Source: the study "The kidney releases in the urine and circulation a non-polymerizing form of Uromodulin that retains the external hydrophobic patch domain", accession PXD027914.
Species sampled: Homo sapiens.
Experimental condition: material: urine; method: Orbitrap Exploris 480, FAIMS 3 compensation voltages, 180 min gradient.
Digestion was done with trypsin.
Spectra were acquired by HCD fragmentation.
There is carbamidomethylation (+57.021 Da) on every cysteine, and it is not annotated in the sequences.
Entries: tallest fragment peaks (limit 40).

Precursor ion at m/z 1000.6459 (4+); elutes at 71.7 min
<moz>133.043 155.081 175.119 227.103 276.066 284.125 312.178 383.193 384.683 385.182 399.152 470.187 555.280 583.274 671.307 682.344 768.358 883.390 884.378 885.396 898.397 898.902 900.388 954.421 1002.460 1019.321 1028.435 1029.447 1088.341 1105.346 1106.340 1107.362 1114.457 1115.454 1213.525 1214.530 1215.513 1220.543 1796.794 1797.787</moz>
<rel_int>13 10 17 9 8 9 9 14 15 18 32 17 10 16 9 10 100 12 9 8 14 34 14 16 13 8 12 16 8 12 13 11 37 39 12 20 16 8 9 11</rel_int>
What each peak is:
768.358: y6
1115.454: y9+i
1114.457: y9
399.152: int(PEGD)
470.187: int(PEGDA)
175.119: y1
583.274: int(PEGDAL)
954.421: y8
384.683: y6^2
898.397: y16^2
383.193: int(PGLD)
133.043: C(cam) immonium
1106.340: b9+i
883.390: y7
1105.346: b9
1213.525: y10
312.178: y2
284.125: int(PEG)
671.307: y5
Peptide: GDGW(ox)HCECSPGSCGPGLDCVPEGDALVCADPCQAHR
Certainty: 0.20
Not ruled out: GDGWHCECSP(ox)GSCGPGLDCVPEGDALVCADPCQAHR [0.05]; GDGWHCECSPGSCGP(ox)GLDCVPEGDALVCADPCQAHR [0.05]; something unlisted [0.70]
Same sequence; the site is what is uncertain.
Measured neutral mass: 3998.554 Da